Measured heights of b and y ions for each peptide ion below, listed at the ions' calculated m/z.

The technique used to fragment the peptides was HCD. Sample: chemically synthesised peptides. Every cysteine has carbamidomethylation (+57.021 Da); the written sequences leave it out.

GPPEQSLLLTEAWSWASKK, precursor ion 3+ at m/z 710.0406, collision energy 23
155.08 100 b2+
710.39 999 y12++
810.44 30 y14++
874.47 30 y15++
938.99 40 y16++
987.52 440 y17++

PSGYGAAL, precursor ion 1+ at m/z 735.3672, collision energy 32
132.10 30 y1+
185.09 330 b2+
203.14 130 y2+
242.11 789 b3+
274.18 50 y3+
331.20 50 y4+
405.18 599 b4+
462.20 390 b5+
494.26 100 y5+
533.24 999 b6+
551.28 90 y6+
604.27 659 b7+
638.31 70 y7+

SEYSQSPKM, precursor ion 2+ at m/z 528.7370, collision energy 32
150.06 50 y1+
217.08 639 b2+
278.15 110 y2+
375.21 509 y3+
380.15 60 b3+
420.70 50 y7++
462.24 280 y4+
467.18 20 b4+
590.30 110 y5+
677.33 529 y6+
682.27 20 b6+
840.39 999 y7+
969.43 30 y8+